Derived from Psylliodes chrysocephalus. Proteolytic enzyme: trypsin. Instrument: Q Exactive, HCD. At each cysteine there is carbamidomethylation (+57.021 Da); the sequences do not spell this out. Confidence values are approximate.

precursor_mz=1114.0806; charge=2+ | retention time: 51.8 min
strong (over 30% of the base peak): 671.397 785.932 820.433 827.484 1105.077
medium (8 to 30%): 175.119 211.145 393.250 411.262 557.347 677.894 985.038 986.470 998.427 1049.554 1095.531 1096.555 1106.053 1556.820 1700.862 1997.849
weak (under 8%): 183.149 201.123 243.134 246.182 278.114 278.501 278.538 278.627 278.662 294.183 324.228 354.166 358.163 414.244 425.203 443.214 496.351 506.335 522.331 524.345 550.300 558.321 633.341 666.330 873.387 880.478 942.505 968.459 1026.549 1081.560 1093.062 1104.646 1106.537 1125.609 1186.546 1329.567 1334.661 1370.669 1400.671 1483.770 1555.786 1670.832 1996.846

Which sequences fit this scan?
* EELAVDSEIVSLDNRPVVSR - 99%

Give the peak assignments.
y1: 175.119
internal SL: 201.123
internal EL: 243.134
b3-H2O: 354.166
b4-H2O: 425.203
b4: 443.214
y5: 557.347
y12++: 677.894
y14++: 785.932
y7: 827.484
b8: 873.387
y8: 942.505
b9-H2O: 968.459
y18++: 985.038
b9: 986.470
y19++: 1049.554
precursor-H2O++: 1105.077
y10-NH3: 1125.609
b13: 1400.671
b15: 1670.832

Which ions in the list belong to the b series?
b4, b8, b9, b13 and b15.